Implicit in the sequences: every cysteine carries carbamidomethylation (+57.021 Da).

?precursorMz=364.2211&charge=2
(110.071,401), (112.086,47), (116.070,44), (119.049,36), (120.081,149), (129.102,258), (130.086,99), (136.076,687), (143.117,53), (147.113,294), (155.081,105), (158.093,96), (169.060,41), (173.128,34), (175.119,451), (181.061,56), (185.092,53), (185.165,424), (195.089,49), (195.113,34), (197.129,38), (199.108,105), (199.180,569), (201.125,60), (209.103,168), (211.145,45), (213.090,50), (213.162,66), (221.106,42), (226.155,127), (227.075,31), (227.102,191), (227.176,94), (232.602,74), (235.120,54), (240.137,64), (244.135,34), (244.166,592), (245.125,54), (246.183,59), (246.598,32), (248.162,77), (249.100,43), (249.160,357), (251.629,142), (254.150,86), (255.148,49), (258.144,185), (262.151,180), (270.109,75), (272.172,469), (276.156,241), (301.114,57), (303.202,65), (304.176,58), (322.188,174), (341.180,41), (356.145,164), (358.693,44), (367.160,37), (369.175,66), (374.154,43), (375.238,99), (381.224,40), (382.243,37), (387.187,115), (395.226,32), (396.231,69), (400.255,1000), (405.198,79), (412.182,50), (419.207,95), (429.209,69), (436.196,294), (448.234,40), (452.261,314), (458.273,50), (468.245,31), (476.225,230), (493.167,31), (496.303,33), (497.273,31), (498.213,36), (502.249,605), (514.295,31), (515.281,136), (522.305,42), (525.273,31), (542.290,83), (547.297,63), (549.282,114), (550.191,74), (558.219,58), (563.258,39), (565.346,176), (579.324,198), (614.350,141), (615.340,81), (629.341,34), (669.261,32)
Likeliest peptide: LVDPGVK, 99%
Backbone bonds with an ion: 6 of 6; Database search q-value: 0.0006
Annotated peaks: y1-18 = 129.10, y1-17 = 130.09, y1 = 147.11, a2 = 185.17, b2 = 213.16, y2 = 246.18, y5^2 = 258.14, y3 = 303.20, y4-18 = 382.24, y4 = 400.26, y5-18 = 497.27, y5 = 515.28, y6 = 614.35

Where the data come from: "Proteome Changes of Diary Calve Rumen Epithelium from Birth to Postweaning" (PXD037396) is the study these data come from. Biological source: Bos taurus. The sample: strain: Holstein; material: rumen epithelium. Protease used: trypsin. Data were collected with HCD fragmentation on Q Exactive HF.